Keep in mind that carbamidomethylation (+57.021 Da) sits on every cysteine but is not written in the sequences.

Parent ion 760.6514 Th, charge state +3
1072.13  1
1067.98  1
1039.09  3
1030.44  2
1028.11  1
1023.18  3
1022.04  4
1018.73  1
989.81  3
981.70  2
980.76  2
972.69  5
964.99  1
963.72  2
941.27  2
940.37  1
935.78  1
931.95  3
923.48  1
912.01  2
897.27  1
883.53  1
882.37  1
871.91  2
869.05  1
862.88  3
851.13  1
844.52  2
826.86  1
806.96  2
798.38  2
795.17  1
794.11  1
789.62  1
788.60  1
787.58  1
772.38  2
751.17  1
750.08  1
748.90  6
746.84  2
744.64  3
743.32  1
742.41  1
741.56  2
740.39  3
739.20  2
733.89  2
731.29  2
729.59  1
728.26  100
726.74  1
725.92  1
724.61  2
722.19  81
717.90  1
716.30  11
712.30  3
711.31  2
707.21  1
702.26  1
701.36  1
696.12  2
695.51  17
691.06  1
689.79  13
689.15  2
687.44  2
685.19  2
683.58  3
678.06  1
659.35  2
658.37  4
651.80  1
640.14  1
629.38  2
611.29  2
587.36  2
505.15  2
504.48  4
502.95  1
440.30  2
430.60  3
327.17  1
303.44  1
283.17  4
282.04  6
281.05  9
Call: HTFSGVAS(ph)VES(ph)SSGEAFHVGK - unlikely / HTFSGVAS(ph)VESS(ph)SGEAFHVGK - unlikely / HTFSGVAS(ph)VESSS(ph)GEAFHVGK - unlikely / HTFS(ph)GVASVES(ph)SSGEAFHVGK - unlikely
Peak identities for the leading candidate: 629.38 [b6] | 728.26 [precursor-98(3+)] | 871.91 [b17-98(2+)] | 972.69 [y19-98(2+)] | 1039.09 [b19(2+)]

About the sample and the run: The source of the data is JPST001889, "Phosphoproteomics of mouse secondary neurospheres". The sample originates from Mus musculus. The study asks whether chitinase-like protein 3 (CHIL3), secreted by endothelial colony-forming cells, acts as a niche factor for neural stem cells. Mouse secondary neurospheres were cultured with recombinant CHIL3 or with control medium plus FGF-2 and EGF for 3 or 7 days, and their phosphoproteomes were compared by label-free nanoLC-MS/MS. Proteins extracted from secondary neurospheres, digested, phosphopeptides enriched by HAMMOC (hydroxy acid-modified metal oxide chromatography), label-free nanoLC-MS/MS on LTQ Orbitrap, Mascot search, phosphopeptide peak areas clustered. Sample conditions: material: secondary neurospheres (neural stem cells). The protease used was trypsin. Mass spectrometer: LTQ Orbitrap. Fragment tolerance: 0.5 m/z.